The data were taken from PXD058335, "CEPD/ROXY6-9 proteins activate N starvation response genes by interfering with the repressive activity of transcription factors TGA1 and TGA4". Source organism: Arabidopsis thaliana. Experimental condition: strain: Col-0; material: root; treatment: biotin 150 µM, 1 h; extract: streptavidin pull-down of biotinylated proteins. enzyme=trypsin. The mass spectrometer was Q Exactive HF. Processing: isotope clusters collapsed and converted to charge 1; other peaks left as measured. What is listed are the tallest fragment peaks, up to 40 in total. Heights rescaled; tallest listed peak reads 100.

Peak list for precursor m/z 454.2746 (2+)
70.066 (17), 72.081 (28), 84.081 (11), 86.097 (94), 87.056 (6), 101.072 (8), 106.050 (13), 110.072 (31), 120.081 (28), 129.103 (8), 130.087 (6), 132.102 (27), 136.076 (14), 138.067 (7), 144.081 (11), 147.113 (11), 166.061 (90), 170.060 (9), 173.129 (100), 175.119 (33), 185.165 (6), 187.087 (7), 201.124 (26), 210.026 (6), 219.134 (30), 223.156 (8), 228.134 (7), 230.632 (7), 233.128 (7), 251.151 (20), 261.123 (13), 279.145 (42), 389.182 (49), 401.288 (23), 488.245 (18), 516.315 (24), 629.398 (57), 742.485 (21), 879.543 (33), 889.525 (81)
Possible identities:
1. (fo)-HLLDLIR [possible, 45%]
2. (fo)-HLLDLLR [possible, 45%]
I/L variants: identical fragment masses.
Fragment matches (first sequence):
70.066 17 ?
72.081 28 ?
84.081 11 ?
86.097 94 Imm-L/I
87.056 6 ?
101.072 8 ?
106.050 13 ?
110.072 31 Imm-H
120.081 28 ?
129.103 8 ?
130.087 6 ?
132.102 27 ?
136.076 14 ?
138.067 7 a1
144.081 11 ?
147.113 11 ?
166.061 90 b1
170.060 9 ?
173.129 100 ?
175.119 33 y1
185.165 6 ?
187.087 7 ?
201.124 26 ?
210.026 6 ?
219.134 30 ?
223.156 8 ?
228.134 7 ?
230.632 7 ?
233.128 7 ?
251.151 20 a2
261.123 13 ?
279.145 42 b2
389.182 49 ?
401.288 23 y3
488.245 18 ?
516.315 24 y4
629.398 57 y5
742.485 21 y6
879.543 33 ?
889.525 81 ?